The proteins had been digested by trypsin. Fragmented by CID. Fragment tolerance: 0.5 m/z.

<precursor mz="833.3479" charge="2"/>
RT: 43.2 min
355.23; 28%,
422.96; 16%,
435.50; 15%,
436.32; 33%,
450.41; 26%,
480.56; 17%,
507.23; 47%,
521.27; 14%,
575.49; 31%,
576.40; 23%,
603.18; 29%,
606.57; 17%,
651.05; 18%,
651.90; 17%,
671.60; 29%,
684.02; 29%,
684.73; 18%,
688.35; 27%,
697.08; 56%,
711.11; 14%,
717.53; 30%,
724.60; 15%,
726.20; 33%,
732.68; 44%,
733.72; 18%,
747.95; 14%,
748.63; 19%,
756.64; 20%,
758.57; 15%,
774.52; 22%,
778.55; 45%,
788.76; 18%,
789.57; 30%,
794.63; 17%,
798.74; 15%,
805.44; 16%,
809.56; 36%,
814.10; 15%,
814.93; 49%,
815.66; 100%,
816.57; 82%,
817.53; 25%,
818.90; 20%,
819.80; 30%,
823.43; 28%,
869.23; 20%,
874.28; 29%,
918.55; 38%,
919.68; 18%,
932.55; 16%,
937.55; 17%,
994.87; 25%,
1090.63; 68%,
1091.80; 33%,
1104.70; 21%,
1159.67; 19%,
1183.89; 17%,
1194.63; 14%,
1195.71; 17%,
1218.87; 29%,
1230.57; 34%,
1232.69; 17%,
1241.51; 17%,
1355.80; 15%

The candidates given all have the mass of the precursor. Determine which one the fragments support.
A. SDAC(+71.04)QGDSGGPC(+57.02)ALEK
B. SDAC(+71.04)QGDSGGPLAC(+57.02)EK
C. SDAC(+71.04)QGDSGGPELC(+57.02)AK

The peptide is SDAC(+71.04)QGDSGGPLAC(+57.02)EK (B). Count the b and y ions that match: 10 for A, 14 for B and 10 for C.

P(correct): 0.90
Annotated peaks: 436.32 y3 | 507.23 y4 | 717.53 y6 | 774.52 y7 | 918.55 y9 | 1090.63 y11 | 1218.87 y12 | 697.08 y13^2+ | 732.68 y14^2+ | 1159.67 b12 | 1230.57 b13 | 874.28 b9-18 | 919.68 y9 isotope | 1091.80 y11 isotope